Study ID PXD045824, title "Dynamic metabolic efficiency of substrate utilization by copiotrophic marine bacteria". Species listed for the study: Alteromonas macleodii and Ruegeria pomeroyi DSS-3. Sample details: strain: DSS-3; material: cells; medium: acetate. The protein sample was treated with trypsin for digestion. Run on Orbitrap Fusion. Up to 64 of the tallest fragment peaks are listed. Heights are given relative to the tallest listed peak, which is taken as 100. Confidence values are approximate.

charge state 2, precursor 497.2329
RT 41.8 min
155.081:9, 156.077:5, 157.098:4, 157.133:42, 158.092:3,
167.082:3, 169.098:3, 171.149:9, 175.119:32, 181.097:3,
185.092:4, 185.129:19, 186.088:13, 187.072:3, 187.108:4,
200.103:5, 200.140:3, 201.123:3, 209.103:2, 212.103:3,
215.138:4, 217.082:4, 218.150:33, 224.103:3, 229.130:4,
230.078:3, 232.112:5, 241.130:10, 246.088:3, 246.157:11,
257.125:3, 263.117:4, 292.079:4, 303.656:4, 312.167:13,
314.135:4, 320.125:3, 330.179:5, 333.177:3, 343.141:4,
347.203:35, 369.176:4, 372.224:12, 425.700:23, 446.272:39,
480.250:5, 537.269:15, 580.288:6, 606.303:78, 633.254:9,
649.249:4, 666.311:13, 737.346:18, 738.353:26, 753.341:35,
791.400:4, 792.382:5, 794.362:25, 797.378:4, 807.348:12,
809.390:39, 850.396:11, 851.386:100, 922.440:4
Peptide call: AAGGMC(cam)VTAR, probability 99%
Elemental formula: C38H68N14O13S2; Calculated mass: 992.4532 Da; Intensity explained: 47%; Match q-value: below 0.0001; Protein match: Beta-lactamase, putative (SPO3636, Q5LMC8); Position in protein: 259-268; Species: Ruegeria pomeroyi; Observed mass: 992.451 Da; Residues the ladder does not order: none
Explained peaks:
y8: 851.386
y5: 606.303
y4: 446.272
y3: 347.203
y1: 175.119
y7: 794.362
y6: 737.346
int. AGG: 186.088
y2: 246.157
y3-NH3: 330.179
b3: 200.103
y5++: 303.656
y6++: 369.176
int. MC(cam): 292.079
y2-NH3: 229.130
int. VT: 201.123
b4: 257.125
y1-NH3: 158.092